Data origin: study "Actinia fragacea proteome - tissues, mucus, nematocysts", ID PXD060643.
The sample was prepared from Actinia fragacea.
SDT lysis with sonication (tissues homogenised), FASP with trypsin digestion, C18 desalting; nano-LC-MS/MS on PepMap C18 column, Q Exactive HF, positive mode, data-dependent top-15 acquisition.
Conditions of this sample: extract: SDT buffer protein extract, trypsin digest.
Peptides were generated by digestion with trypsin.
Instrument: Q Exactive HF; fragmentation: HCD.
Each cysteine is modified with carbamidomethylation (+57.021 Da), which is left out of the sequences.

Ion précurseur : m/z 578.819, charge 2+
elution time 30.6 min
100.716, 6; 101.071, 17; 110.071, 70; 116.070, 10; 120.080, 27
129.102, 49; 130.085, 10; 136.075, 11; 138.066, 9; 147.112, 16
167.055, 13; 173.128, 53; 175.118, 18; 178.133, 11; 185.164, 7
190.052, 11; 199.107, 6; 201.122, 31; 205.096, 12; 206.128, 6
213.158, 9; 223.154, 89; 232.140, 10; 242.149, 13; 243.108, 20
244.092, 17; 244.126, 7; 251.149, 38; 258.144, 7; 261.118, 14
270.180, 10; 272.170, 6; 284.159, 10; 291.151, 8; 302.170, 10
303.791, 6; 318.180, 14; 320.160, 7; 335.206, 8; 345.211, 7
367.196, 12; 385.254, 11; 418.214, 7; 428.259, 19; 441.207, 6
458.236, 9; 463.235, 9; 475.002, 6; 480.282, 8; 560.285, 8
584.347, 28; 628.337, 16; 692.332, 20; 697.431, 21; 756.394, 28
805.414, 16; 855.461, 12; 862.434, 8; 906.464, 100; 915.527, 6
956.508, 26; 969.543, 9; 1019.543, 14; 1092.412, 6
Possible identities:
1) TVTVQAGDIPR (almost certain, 99%)
Chemical formula: C49H85N15O17; Calculated monoisotopic mass: 1155.6248 Da; Intensity explained: 21%; Bonds covered: 7 of 10; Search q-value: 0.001; From protein: Uncharacterized protein LOC116288152 (LOC116288152, A0A6P8HDV8); Observed mass: 1155.623 Da; Order not fixed by the main ion series: T1-V2, A6-D8
Peak labels:
100.716, 6 "?"; 101.071, 17 "immonium Q"; 110.071, 70 "?"; 116.070, 10 "?"; 120.080, 27 "?"
129.102, 49 "?"; 130.085, 10 "?"; 136.075, 11 "?"; 138.066, 9 "?"; 147.112, 16 "?"
167.055, 13 "?"; 173.128, 53 "a2"; 175.118, 18 "y1"; 178.133, 11 "?"; 185.164, 7 "?"
190.052, 11 "?"; 199.107, 6 "?"; 201.122, 31 "b2"; 205.096, 12 "?"; 206.128, 6 "?"
213.158, 9 "?"; 223.154, 89 "?"; 232.140, 10 "?"; 242.149, 13 "?"; 243.108, 20 "?"
244.092, 17 "?"; 244.126, 7 "?"; 251.149, 38 "?"; 258.144, 7 "?"; 261.118, 14 "?"
270.180, 10 "?"; 272.170, 6 "y2"; 284.159, 10 "b3-H2O"; 291.151, 8 "?"; 302.170, 10 "b3"
303.791, 6 "?"; 318.180, 14 "?"; 320.160, 7 "?"; 335.206, 8 "?"; 345.211, 7 "?"
367.196, 12 "?"; 385.254, 11 "y3"; 418.214, 7 "?"; 428.259, 19 "?"; 441.207, 6 "?"
458.236, 9 "?"; 463.235, 9 "?"; 475.002, 6 "?"; 480.282, 8 "?"; 560.285, 8 "?"
584.347, 28 "?"; 628.337, 16 "y6"; 692.332, 20 "?"; 697.431, 21 "?"; 756.394, 28 "y7"
805.414, 16 "?"; 855.461, 12 "y8"; 862.434, 8 "?"; 906.464, 100 "?"; 915.527, 6 "?"
956.508, 26 "y9"; 969.543, 9 "?"; 1019.543, 14 "?"; 1092.412, 6 "?"